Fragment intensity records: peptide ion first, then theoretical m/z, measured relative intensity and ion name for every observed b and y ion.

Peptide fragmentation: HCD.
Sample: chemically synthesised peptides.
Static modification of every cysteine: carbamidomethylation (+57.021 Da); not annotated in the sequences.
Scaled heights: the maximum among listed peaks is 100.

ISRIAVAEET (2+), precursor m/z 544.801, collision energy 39
120.0655	73.9 [y1]
201.1234	10.2 [b2]
249.1081	9.1 [y2]
271.1765	1.1 [b5++]
357.2245	30.7 [b3]
470.3085	9.1 [b4]
541.3456	52.3 [b5]
640.4141	68.2 [b6]
711.4512	73.9 [b7]
840.4938	100.0 [b8]
888.4785	4.5 [y8]
969.5364	14.8 [b9]
975.5106	4.5 [y9]

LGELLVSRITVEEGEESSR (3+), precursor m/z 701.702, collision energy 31
171.1128	26.0 [b2]
175.1190	7.0 [y1]
262.1510	3.0 [y2]
300.1554	61.0 [b3]
349.1830	8.0 [y3]
413.2395	24.0 [b4]
434.7662	5.0 [b8++]
478.2256	11.0 [y4]
526.3235	7.0 [b5]
541.8320	4.0 [b10++]
607.2682	4.0 [y5]
664.2897	27.0 [y6]
696.3417	10.0 [y12++]
739.8577	45.0 [y13++]
789.3919	100.0 [y14++]
793.3323	22.0 [y7]
845.9340	100.0 [y15++]
868.5251	2.0 [b8]
902.4760	47.0 [y16++]
922.3748	21.0 [y8]
966.9973	14.0 [y17++]
981.6091	1.0 [b9]
995.5080	45.0 [y18++]
1021.4432	10.0 [y9]
1082.6569	4.0 [b10]
1122.4910	9.0 [y10]
1181.7252	2.0 [b11]
1310.7678	1.0 [b12]

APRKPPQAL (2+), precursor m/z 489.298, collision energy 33
132.1019	12.5 [y1]
169.0972	6.2 [b2]
203.1390	12.5 [y2]
275.6766	25.0 [b5++]
324.2030	31.2 [b6++]
325.1983	14.6 [b3]
331.1976	79.2 [y3]
388.2323	100.0 [b7++]
423.7509	84.4 [b8++]
428.2504	16.7 [y4]
453.2932	52.1 [b4]
453.7796	24.0 [y8++]
525.3031	37.5 [y5]
550.3460	18.8 [b5]
647.3987	9.4 [b6]
653.3981	9.4 [y6]
775.4573	21.9 [b7]
809.4992	5.2 [y7]
846.4944	5.2 [b8]
906.5519	5.2 [y8]

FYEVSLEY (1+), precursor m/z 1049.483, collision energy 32
182.0812	3.0 [y1]
311.1390	100.0 [b2]
424.2078	3.0 [y3]
440.1816	99.0 [b3]
539.2500	11.0 [b4]
626.2820	7.0 [b5]
739.3509	2.0 [y6]